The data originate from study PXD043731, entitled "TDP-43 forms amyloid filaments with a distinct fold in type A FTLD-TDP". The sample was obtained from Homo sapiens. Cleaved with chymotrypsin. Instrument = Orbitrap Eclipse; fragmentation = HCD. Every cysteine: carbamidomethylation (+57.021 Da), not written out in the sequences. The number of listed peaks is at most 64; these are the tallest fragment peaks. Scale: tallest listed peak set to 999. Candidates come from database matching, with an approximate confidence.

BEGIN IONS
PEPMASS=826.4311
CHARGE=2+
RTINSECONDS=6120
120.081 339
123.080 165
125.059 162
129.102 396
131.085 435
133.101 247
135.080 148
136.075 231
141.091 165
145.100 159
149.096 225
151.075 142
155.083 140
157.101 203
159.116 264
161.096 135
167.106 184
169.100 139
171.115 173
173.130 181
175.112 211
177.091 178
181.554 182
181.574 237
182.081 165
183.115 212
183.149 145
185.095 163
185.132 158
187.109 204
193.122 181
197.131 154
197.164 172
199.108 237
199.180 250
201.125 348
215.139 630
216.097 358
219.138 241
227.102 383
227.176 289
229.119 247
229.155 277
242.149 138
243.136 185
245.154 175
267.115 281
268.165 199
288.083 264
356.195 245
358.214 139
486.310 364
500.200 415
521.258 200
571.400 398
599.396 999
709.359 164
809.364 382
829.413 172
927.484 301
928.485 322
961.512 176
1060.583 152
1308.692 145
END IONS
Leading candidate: unassigned
Neutral mass: 1650.848 Da